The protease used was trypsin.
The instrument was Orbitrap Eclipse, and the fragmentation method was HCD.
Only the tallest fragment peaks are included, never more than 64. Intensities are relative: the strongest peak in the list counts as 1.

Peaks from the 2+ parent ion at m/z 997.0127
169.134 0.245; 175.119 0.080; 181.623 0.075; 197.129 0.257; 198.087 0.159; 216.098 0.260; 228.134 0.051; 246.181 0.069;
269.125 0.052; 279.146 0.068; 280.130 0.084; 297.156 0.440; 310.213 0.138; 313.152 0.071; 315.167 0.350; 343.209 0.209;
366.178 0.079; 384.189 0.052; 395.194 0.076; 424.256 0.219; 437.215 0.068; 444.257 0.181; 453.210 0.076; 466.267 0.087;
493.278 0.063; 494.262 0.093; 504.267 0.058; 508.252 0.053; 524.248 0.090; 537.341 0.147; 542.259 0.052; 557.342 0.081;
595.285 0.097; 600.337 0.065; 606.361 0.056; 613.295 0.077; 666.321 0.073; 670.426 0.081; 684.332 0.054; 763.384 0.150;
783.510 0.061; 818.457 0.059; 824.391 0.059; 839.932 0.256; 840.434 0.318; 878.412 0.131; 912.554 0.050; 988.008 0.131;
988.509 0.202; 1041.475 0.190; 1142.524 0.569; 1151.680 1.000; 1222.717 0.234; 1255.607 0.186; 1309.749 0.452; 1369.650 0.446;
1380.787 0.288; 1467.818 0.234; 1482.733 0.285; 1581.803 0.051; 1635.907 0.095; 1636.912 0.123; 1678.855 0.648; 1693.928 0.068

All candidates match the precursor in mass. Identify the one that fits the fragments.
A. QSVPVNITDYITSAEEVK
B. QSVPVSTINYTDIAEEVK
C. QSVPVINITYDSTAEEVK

Candidate C. Counting the matched b and y ions gives 10 for A, 8 for B and 14 for C.

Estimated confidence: very strong, 99%
Labelled peaks: 246.181 [y2]; 504.267 [y4]; 763.384 [y7]; 878.412 [y8]; 1041.475 [y9]; 1142.524 [y10]; 1255.607 [y11]; 1369.650 [y12]; 1482.733 [y13]; 1581.803 [y14]; 1678.855 [y15]; 839.932 [y15²⁺]; 216.098 [b2]; 315.167 [b3]; 198.087 [b2-H2O]; 297.156 [b3-H2O]; 395.194 [b4-NH3]; 493.278 [b5-H2O]; 494.262 [b5-NH3]; 606.361 [b6-H2O]; 988.008 [p-H2O²⁺]; 169.134 [internal-VP-CO]; 197.129 [internal-VP]; 228.134 [internal-IN]; 310.213 [internal-PVI]; 424.256 [internal-PVIN]; 537.341 [internal-PVINI]; 840.434 [y15²⁺ iso1]; 988.509 [p-H2O²⁺ iso1]
Another precursor seems to contribute: AAASGPASASAPAAEILLTPAR [z=2] - 175.119 [y1]; 343.209 [y3]; 444.257 [y4]; 557.342 [y5]; 613.295 [b8]; 670.426 [y6]; 684.332 [b9]; 783.510 [y7]; 912.554 [y8]; 1151.680 [y11]; 1222.717 [y12]; 1309.749 [y13]; 1380.787 [y14]; 1467.818 [y15]; 1635.907 [y17]